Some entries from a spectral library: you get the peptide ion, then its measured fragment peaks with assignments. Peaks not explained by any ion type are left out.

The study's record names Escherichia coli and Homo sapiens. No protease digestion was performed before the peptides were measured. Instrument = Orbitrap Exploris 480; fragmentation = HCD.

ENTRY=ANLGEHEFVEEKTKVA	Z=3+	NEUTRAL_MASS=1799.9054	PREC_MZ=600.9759
m/z|rel_int|Ion
110.071|48|immonium H
120.081|18|immonium F
158.093|11|a2
169.061|32|b2-NH3
186.088|100|b2
189.124|10|y2
317.219|10|y3
324.129|9|internal GEH
453.171|11|internal GEHE
539.283|13|y14 3+
595.299|15|precursor-NH3 3+
658.843|17|y11 2+
675.411|11|y6
714.351|13|y12-H2O 2+
714.865|9|y12-NH3 2+
734.351|9|b13-NH3 2+
742.862|9|b13 2+
743.376|10|y13-NH3 2+
751.334|10|b7
751.877|37|y13 2+
752.380|39|y13 2+ M+1
799.402|11|y14-H2O 2+
804.453|20|y7
808.420|27|y14 2+
881.380|13|b8-NH3
898.411|15|b8
903.520|9|y8
1050.598|11|y9
Certainty: 0.99

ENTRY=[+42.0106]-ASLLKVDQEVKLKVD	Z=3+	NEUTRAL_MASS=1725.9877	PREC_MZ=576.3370
m/z|rel_int|Ion
114.055|42|b1
134.045|40|y1
173.129|80|internal SL-CO
201.087|69|b2
201.123|54|internal SL
233.114|30|y2
242.187|70|internal LK
286.176|33|a3
296.161|63|b3-H2O
314.171|88|b3
341.257|16|internal LKV
351.232|28|y6 2+
361.209|42|y3
427.258|28|b4
469.353|28|internal VKLK
471.273|37|y8-NH3 2+
474.293|40|y4
479.780|18|y8 2+
509.642|19|y13 3+
538.654|54|y14 3+
570.339|22|precursor-H2O 3+
586.830|32|y10 2+
602.389|76|y5
642.368|19|y11-NH3 2+
650.878|100|y11 2+
683.898|18|b12 2+
698.911|17|y12-NH3 2+
707.420|91|y12 2+
769.447|46|b7
807.479|47|y14 2+
830.507|21|y7
897.504|20|b8
940.547|35|y8-H2O
958.557|17|y8
1026.548|24|b9
1073.587|31|y9
1172.648|21|y10
Certainty: 0.99